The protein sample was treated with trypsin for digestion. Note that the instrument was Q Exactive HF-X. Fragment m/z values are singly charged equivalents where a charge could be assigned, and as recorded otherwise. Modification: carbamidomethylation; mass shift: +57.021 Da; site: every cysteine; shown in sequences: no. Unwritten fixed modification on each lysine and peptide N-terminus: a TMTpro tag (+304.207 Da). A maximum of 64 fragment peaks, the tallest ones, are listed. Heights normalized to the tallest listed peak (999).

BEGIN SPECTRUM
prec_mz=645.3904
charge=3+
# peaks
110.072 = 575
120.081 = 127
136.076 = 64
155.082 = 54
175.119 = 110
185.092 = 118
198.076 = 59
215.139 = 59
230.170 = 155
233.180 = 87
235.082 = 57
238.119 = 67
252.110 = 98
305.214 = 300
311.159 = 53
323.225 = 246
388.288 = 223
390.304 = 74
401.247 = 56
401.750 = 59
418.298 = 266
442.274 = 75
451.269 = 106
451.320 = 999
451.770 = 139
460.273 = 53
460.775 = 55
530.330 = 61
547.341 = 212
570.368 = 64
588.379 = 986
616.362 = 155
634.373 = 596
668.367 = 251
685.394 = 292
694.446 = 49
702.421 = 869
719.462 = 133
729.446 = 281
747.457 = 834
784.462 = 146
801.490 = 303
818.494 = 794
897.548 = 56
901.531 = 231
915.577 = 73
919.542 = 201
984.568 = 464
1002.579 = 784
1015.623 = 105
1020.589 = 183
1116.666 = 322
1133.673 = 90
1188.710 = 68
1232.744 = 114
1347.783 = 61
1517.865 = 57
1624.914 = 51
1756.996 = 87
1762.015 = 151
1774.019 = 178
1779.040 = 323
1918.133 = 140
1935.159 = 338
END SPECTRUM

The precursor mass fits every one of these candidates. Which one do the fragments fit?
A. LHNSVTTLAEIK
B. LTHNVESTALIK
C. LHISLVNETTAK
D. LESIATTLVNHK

D, i.e. LESIATTLVNHK. Matches among the b and y ions: 2 for A, 2 for B, 2 for C and 16 for D.

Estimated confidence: high, 99%
Peaks accounted for:
* 451.320 = y1
* 588.379 = y2
* 702.421 = y3
* 747.457 = b4
* 818.494 = b5
* 1002.579 = b7-H2O
* 634.373 = b3
* 110.072 = Imm-H
* 1116.666 = y7
* 801.490 = y4
* 305.214 = tag ion
* 685.394 = y3-NH3
* 729.446 = b4-H2O
* 418.298 = b1
* 901.531 = b6-H2O
* 547.341 = b2
* 919.542 = b6
* 1020.589 = b7
* 616.362 = b3-H2O
* 784.462 = y4-NH3
* 719.462 = a4
* 1232.744 = b9
* 1015.623 = y6
* 252.110 = internal-NH
* 1133.673 = b8
* 390.304 = a1
* 570.368 = y2-H2O
* 215.139 = internal-TL
* 897.548 = y5-NH3
* 401.247 = y4++